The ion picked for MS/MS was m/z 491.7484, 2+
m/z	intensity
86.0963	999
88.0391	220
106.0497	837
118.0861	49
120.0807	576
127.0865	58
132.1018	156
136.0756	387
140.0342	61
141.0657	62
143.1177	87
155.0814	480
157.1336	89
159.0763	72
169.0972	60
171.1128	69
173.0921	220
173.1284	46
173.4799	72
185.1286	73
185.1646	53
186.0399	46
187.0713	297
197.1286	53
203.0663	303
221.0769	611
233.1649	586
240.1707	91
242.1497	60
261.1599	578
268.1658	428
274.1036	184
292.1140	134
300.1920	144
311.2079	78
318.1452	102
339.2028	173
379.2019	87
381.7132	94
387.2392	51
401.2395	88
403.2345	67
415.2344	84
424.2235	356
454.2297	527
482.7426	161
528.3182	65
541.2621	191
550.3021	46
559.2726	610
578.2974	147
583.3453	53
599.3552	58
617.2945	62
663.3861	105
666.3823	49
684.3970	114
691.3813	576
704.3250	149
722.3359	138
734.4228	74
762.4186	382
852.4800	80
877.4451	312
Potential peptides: {"FLYPGLADS": "99%"}
Calculated mass: 981.4807 Da
Precursor mass error: +1.5 ppm
Matched intensity: 84%
Protein: Complement C2 (C2, P06681)
Residues whose order the peaks leave open: F1-L2, P4-G5
Labelled peaks: 86.0963 -> imm L/I | 106.0497 -> y1 | 221.0769 -> y2 | 559.2726 -> y6 | 233.1649 -> a2 | 261.1599 -> b2 | 120.0807 -> imm F | 691.3813 -> b6 | 454.2297 -> int. PGLAD | 155.0814 -> int. PG | 268.1658 -> int. PGL | 136.0756 -> imm Y | 762.4186 -> b7 | 424.2235 -> b3 | 877.4451 -> b8 | 203.0663 -> y2-H2O | 187.0713 -> int. AD | 88.0391 -> y1-H2O | 541.2621 -> y6-H2O | 274.1036 -> y3-H2O | 339.2028 -> int. PGLA | 482.7426 -> parent-H2O^2+ | 704.3250 -> y7-H2O | 578.2974 -> b5 | 722.3359 -> y7 | 292.1140 -> y3 | 663.3861 -> a6 | 318.1452 -> int. YPG | 157.1336 -> int. LA-CO | 143.1177 -> int. GL-CO | 734.4228 -> a7 | 185.1286 -> int. LA | 159.0763 -> int. AD-CO | 171.1128 -> int. GL | 242.1497 -> int. GLA | 127.0865 -> int. PG-CO | 550.3021 -> a5

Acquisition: Organism(s): Homo sapiens. Proteolytic digestion was not part of the sample preparation. Fragmentation: HCD; instrument: Orbitrap Fusion.